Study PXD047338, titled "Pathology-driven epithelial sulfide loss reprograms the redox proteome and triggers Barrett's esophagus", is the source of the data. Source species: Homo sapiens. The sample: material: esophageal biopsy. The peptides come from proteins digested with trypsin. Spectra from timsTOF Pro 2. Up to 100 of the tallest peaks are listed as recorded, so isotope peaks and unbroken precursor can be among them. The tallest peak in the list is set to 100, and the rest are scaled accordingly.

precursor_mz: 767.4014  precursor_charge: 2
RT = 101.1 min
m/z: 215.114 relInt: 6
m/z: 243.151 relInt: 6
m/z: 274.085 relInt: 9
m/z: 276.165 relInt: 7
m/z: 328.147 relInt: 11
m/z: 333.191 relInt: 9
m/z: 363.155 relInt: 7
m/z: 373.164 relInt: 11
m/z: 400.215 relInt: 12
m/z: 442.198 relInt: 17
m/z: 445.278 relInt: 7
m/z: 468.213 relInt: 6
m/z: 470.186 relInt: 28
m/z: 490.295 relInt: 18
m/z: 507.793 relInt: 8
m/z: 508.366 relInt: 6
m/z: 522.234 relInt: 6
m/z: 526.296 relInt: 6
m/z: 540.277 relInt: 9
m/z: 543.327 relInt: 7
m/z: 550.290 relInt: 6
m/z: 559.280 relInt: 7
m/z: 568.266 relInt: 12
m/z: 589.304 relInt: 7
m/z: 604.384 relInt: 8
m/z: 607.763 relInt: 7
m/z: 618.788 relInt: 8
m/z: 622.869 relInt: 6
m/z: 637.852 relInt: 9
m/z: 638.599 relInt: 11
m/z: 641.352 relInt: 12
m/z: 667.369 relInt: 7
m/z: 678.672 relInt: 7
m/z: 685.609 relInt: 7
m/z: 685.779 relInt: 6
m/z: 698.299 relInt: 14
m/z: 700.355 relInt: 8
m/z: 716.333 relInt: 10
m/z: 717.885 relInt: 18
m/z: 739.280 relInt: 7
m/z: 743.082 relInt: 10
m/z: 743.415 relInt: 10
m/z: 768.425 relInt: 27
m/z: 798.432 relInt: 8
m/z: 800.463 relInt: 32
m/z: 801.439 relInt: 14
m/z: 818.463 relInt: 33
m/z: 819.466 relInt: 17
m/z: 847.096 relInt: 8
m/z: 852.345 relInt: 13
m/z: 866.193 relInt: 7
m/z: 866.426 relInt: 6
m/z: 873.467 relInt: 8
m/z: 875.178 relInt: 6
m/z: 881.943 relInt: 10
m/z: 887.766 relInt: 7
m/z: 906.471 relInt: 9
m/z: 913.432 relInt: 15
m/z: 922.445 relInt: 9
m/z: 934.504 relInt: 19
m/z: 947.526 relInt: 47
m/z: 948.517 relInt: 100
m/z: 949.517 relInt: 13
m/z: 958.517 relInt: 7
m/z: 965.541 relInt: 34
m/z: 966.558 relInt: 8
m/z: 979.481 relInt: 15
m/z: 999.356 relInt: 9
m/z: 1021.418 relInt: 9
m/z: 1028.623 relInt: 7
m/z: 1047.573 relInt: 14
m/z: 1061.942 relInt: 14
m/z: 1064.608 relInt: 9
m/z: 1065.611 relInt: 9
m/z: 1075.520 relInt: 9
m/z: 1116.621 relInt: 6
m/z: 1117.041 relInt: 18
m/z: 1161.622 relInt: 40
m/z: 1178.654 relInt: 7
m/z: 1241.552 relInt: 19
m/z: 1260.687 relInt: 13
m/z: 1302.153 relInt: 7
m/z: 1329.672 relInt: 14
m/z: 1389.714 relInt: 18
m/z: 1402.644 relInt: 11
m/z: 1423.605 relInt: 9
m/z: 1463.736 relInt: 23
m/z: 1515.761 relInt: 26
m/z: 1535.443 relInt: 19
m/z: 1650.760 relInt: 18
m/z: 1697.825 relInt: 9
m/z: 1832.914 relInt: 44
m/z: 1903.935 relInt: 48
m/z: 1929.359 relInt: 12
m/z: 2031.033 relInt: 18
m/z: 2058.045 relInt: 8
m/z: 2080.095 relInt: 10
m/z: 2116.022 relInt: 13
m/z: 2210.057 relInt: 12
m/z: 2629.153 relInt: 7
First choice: GTDVN[Ammonia-loss]VFNTILTTR
Certainty: low
Alternatives: GTDVNVFN[Ammonia-loss]TILTTR [very low]
Observed mass: 1532.788 Da
Fragment ions (first sequence): 276.165 is y2 | 373.164 is b4 | 470.186 is b5 | 490.295 is y4 | 716.333 is b7 | 800.463 is y7-H2O | 801.439 is y7-NH3 | 818.463 is y7 | 819.466 is y7 isotope | 947.526 is y8-H2O | 948.517 is y8-NH3 | 949.517 is y8-NH3 isotope | 965.541 is y8 | 1047.573 is y9-NH3 | 1064.608 is y9 | 1065.611 is y9 isotope | 1161.622 is y10 | 1260.687 is y11